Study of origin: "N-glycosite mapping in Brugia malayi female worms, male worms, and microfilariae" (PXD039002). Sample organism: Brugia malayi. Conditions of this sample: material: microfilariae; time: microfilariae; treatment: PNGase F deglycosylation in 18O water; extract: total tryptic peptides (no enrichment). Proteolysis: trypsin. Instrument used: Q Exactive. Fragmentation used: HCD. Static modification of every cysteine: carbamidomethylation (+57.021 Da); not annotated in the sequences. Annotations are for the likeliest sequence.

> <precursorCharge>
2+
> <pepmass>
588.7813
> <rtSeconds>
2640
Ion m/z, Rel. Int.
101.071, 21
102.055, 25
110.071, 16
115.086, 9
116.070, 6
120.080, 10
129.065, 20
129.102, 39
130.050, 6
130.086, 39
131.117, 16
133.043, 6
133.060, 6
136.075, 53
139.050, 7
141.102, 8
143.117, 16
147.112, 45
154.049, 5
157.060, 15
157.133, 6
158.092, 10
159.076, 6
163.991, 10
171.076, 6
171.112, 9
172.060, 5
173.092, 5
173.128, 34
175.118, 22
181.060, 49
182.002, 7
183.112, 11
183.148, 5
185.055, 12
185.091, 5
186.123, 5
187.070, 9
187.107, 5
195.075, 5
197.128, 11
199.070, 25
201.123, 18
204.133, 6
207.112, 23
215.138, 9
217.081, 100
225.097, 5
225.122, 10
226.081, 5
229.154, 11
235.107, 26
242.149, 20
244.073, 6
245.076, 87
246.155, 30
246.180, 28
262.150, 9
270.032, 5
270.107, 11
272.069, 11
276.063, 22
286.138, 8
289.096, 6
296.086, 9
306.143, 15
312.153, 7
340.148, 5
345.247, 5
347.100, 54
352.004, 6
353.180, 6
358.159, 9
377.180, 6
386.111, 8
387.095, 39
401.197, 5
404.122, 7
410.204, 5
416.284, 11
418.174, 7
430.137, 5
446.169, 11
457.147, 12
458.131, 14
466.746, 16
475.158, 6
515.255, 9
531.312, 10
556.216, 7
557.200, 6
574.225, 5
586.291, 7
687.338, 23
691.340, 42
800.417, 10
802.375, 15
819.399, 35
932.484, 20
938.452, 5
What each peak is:
immonium Q	101.071
immonium E	102.055
y1-H2O	129.102
y1-NH3	130.086
immonium C(cam)	133.043
y1	147.112
a2	217.081
y2-NH3	229.154
b2	245.076
y2	246.180
int DAV	286.138
b3-H2O	340.148
y3	345.247
int CDA	347.100
b3	358.159
y7-H2O++	401.197
int QCD	404.122
y7++	410.204
y4	416.284
int CDAV	446.169
y8++	466.746
int QCDA	475.158
y5	531.312
y6	691.340
y7-NH3	802.375
y7	819.399
y8	932.484
Proposed sequence: DELQCDAVVK (99%)
Monoisotopic mass: 1175.5492 Da
Intensity explained: 43%
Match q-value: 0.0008
Taxon: Brugia malayi
Residues the ladder does not order: D1-E2